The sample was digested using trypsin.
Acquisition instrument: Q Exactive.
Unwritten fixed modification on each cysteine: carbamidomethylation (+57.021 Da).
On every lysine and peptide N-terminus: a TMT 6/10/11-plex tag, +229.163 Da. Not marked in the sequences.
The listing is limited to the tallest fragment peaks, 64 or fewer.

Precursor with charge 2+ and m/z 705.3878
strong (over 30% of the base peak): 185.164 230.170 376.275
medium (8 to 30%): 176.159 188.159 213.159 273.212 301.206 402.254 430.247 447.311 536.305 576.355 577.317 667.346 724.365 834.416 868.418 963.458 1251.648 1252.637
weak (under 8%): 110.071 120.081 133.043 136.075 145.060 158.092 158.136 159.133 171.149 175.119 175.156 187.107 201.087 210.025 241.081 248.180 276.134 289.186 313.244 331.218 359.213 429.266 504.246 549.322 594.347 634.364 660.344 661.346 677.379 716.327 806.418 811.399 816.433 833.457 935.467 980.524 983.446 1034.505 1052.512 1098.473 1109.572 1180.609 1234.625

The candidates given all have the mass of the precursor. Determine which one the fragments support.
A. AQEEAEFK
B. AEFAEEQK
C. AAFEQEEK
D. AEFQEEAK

D = AEFQEEAK.

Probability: 0.95
Fragment annotation: {"intact tag": 230.170, "y1": 376.275, "b2": 430.247, "b1": 301.206, "a1": 273.212, "y2": 447.311, "b5": 834.416, "a2": 402.254, "b6": 963.458, "b3": 577.317, "y3": 576.355, "a3": 549.322, "a6": 935.467, "a5": 806.418, "y6": 980.524, "y5": 833.457, "Imm-F": 120.081, "y7": 1109.572, "b7": 1034.505, "y5-17": 816.433}